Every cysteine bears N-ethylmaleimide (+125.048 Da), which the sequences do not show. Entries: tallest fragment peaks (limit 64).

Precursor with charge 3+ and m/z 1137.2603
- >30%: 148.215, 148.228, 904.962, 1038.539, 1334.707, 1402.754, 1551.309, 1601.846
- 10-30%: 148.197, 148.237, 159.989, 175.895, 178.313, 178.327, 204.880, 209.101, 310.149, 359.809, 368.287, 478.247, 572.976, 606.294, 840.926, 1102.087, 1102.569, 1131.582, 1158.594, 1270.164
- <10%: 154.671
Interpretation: HATPAQPPAPAPAPPAHAQPAVPAAPAPDVAEQLR
Confidence: fairly high, 90%
Formula: C153H237N45O44 | Calculated monoisotopic mass: 3408.7691 Da | Mass error: -2.9 ppm | Intensity explained: 59% | Residues whose order the peaks leave open: H1-A2, P4-A5, P7-A9, P10-A13, P14-A18, P20-V22, P23-R35
Fragment ions: b2 at 209.101, b3 at 310.149, b5 at 478.247, b6 at 606.294, b18²⁺ at 840.926, b19²⁺ at 904.962, b22²⁺ at 1038.539, y22²⁺ at 1102.087, parent-NH3³⁺ at 1131.582, y26²⁺ at 1270.164, y13 at 1334.707, y29²⁺ at 1402.754, y16 at 1601.846

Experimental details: Species listed for the study: Yarrowia lipolytica and Rhodotorula toruloides. Sample conditions: strain: IFO0880; material: cells; method: label-free data-dependent acquisition, Orbitrap Fusion Lumos. Protease: trypsin. Tandem mass spectra were obtained by HCD.